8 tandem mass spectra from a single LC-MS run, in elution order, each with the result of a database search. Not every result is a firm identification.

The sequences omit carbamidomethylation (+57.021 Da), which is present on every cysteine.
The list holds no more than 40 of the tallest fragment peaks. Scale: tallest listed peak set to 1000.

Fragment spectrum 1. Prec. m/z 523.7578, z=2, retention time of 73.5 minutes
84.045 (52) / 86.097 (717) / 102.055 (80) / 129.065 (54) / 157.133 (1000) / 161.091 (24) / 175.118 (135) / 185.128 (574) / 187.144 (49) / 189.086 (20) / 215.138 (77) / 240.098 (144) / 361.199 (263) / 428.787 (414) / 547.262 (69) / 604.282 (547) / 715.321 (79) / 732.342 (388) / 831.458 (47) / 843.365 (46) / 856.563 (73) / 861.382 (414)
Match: ALEQGGEWR as its M+1 isotope
How sure: secure, 99%
Cleavages seen: 6 of 8
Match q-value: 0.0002
Source protein: Lipoprotein (PP_1238, Q88NH1)
Precursor neutral mass: 1045.501 Da (M+1 peak)
Order taken from the database: A1-L2, G6-E7
Matched peaks: a2 157.133, imm. L/I 86.097, b2 185.128, y5 604.282, y7 861.382, y6 732.342, y2 361.199, y1 175.118, imm. E 102.055, y6-NH3 715.321, y4 547.262, imm. E-H2O 84.045, y7-H2O 843.365

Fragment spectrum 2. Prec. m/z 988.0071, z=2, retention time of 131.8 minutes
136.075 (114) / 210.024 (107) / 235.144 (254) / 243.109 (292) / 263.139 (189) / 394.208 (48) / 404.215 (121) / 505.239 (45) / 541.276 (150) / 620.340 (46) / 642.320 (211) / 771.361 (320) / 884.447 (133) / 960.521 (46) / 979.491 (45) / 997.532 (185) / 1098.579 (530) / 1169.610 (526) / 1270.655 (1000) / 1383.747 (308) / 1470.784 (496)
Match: VYNQSLTATLIETHGAEK
How sure: favoured, 75%
Close rivals: VYNQSLTATLIETHGEAK, outside chance, 10%
Precursor neutral mass: 1974.000 Da
Matched peaks (best match): y12 1270.655, y10 1098.579, y11 1169.610, y14 1470.784, y7 771.361, y13 1383.747, int. NQ 243.109, a2 235.144, y6 642.320, b2 263.139, y9 997.532, y5 541.276, y8 884.447, y4 404.215, imm. Y 136.075, b4 505.239, precursor-NH3²⁺ 979.491

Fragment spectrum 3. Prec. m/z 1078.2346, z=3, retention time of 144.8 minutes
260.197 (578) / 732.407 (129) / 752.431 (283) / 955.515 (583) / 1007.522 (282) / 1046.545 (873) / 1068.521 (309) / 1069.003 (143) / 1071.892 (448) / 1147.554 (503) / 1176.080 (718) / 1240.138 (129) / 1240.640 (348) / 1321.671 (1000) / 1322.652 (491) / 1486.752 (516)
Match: PIINSQVKPFNATAYHKGEFVQVSEADLK as its M+2 isotope
How sure: uncertain, 60%
Precursor neutral mass: 3231.682 Da (M+2 peak)
Matched peaks: y12 1321.671, y21²⁺ 1176.080, b17²⁺ 955.515, y2 260.197, precursor-NH3³⁺ 1071.892, y22²⁺ M+1 1240.640, b7 752.431, y27³⁺ 1007.522, b14-H2O²⁺ 732.407, y22²⁺ 1240.138

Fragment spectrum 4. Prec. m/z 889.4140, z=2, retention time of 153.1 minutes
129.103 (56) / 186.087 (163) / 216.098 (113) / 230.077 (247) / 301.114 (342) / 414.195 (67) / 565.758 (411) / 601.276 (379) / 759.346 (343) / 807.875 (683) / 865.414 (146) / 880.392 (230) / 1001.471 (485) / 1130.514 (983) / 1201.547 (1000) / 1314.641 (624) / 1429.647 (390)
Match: MQRVEDELEALDNAGS as its M+1 isotope
How sure: probable, 90%
Cleavages seen: 7 of 15
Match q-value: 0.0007
Source protein: Lipoprotein (PP_2414, Q88K77)
Precursor neutral mass: 1776.813 Da (M+1 peak)
Order taken from the database: M1-D6, E7-L8, N13-A14, G15-S16
Matched peaks: b10 1201.547, b9 1130.514, b14²⁺ 807.875, b11 1314.641, b8 1001.471, b9²⁺ 565.758, b12 1429.647, b10²⁺ 601.276, b6 759.346, int. DNA 301.114, int. DN 230.077, precursor-NH3²⁺ 880.392, int. NA 186.087, y3-H2O 216.098, int. ALDN 414.195

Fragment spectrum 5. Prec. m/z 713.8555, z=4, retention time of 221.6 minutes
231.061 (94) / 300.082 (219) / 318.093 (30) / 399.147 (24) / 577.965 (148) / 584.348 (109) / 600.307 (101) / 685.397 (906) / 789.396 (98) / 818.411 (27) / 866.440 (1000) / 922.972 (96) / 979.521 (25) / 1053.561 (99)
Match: DDSVAMQFLIPGWSFDNKRPCLVR as its M+1 isotope
How sure: probable, 90%
Cleavages seen: 6 of 23
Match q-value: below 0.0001
Source protein: Glucarate dehydratase (gudD, Q88DR6)
Precursor neutral mass: 2851.393 Da (M+1 peak)
Order taken from the database: V4-F8, P11-G12, W13-R24
Matched peaks: y14²⁺ 866.440, b3-H2O 300.082, y14³⁺ 577.965, y12²⁺ 789.396, y15²⁺ 922.972, b2 231.061, b3 318.093, y16²⁺ 979.521, b4-H2O 399.147

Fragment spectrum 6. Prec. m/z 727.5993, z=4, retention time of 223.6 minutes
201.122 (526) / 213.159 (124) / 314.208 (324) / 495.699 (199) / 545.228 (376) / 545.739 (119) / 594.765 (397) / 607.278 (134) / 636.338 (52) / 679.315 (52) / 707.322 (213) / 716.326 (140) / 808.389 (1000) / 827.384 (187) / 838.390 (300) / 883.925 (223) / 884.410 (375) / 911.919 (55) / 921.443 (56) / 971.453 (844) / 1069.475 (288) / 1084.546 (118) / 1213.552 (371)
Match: SDRHSYEDVVVGSPFFLYGDNFLSR as its M+1 isotope
How sure: probable, 90%
Cleavages seen: 9 of 24
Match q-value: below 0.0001
Source protein: Uncharacterized protein (PP_3705, Q88GL6)
Precursor neutral mass: 2906.368 Da (M+1 peak)
Order taken from the database: S1-D8, V11-S13, P14-F15, G19-D20, N21-R25
Matched peaks: y7 808.389, y8 971.453, int. LS 201.122, b10²⁺ 594.765, b9²⁺ 545.228, b15²⁺ 838.390, b13-H2O²⁺ 707.322, b8²⁺ 495.699, b13²⁺ 716.326, y9 1084.546, b16²⁺ 911.919, y5 636.338

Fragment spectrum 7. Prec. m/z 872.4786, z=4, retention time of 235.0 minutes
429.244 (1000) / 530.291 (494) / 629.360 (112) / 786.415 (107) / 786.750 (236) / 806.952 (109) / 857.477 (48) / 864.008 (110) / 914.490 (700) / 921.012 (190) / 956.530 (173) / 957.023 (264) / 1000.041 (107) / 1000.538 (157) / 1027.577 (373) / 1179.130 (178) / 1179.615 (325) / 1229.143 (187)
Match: KGDDLYLRVPVGTTVIDASTQEVIGDLVTPGQK as its M+2 isotope
How sure: uncertain, 60%
Precursor neutral mass: 3485.885 Da (M+2 peak)
Matched peaks: y4 429.244, y9 914.490, y5 530.291, y10 1027.577, y6 629.360, y15²⁺ 786.415, y8 857.477

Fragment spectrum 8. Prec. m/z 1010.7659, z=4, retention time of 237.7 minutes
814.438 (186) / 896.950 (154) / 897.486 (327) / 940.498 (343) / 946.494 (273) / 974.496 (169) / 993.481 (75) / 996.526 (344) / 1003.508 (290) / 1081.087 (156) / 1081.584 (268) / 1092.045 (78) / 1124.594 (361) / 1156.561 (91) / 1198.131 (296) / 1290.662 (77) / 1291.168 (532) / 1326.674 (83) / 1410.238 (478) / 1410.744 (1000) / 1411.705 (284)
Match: LSM[Oxidation]AGLEVDSVTPAAGQFSGIVVGEILATEQHPDADKLR as its M+2 isotope
How sure: uncertain, 55%
Precursor neutral mass: 4039.034 Da (M+2 peak)
Matched peaks: y27²⁺ M+1 1410.744, y24²⁺ M+1 1291.168, y27²⁺ 1410.238, y21²⁺ 1124.594, y27³⁺ 940.498, y22²⁺ 1198.131, y17²⁺ 946.494, y20²⁺ M+1 1081.584, y7 814.438, y20²⁺ 1081.087, y16²⁺ 896.950, y24²⁺ 1290.662

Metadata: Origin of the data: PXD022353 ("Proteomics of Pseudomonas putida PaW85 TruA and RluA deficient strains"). The origin of the sample is Pseudomonas putida KT2440. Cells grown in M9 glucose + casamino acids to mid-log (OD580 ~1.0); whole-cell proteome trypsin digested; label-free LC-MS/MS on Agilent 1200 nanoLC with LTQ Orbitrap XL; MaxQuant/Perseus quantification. Recorded for this sample: strain: PaW85 (KT2440 isogenic); material: whole cells; genotype: rluA deletion; medium: M9 glucose + casamino acids; time: mid-log phase. Proteins were proteolysed with trypsin. Data were collected on LTQ Orbitrap XL.